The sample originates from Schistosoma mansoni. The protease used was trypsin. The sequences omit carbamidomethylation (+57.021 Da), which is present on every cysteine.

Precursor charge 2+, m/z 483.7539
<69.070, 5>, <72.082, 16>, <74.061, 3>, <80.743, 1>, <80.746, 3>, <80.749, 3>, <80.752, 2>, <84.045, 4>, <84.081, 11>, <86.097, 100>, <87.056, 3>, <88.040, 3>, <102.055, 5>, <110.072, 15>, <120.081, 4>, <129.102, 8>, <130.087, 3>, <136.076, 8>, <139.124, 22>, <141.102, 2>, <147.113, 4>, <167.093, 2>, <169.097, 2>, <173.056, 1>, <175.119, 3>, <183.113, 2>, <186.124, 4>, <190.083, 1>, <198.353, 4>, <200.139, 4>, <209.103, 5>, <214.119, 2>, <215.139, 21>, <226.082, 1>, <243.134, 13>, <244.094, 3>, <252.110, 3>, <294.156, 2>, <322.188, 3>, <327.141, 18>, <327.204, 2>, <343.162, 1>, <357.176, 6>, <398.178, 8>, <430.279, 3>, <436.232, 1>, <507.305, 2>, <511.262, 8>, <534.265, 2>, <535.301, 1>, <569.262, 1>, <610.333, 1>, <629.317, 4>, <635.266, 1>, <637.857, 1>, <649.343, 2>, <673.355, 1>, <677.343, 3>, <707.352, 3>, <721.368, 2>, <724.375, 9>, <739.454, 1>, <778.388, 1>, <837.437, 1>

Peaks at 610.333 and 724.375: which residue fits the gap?
Between the peaks lies a gap of 114.042, matching asparagine (N), for which the residue mass is 114.043.

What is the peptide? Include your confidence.
IENVLAHNG (99%)

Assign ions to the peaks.
190.083: y2, 327.141: y3, 398.178: y4, 511.262: y5, 610.333: y6, 724.375: y7, 243.134: b2, 357.176: b3, 173.056: y2-NH3, 707.352: y7-NH3, 215.139: a2, 186.124: internal NV-CO, 209.103: internal AH, 214.119: internal NV, 226.082: internal EN-H2O, 244.094: internal EN, 252.110: internal HN, 322.188: internal LAH, 327.204: internal NVL, 343.162: internal ENV, 436.232: internal LAHN, 72.082: imm(V), 84.045: imm(E-H2O), 86.097: imm(L/I), 87.056: imm(N), 102.055: imm(E), 110.072: imm(H)